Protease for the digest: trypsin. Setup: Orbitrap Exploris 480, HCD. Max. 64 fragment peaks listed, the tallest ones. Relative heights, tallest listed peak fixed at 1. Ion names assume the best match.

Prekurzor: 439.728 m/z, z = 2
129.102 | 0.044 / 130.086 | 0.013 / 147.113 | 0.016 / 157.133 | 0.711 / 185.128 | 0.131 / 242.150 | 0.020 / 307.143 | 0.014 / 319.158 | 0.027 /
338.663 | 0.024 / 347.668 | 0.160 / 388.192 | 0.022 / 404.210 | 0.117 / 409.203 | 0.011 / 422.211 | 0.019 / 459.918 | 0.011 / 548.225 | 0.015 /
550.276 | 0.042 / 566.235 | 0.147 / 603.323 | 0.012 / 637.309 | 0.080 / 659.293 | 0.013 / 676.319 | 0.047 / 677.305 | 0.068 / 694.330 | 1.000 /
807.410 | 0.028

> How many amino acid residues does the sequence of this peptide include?
Peptide length = 8 residues.

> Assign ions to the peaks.
147.113: y1
307.143: y2
550.276: y4
637.309: y5
319.158: y5^2
694.330: y6
347.668: y6^2
807.410: y7
404.210: y7^2
185.128: b2
242.150: b3
129.102: y1-H2O
130.086: y1-NH3
676.319: y6-H2O
677.305: y6-NH3
338.663: y6-H2O^2
157.133: a2
388.192: internal-GSSR

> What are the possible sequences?
AIGSSRC[Carbamidomethyl]K
P(correct): 0.99
Other possibilities: none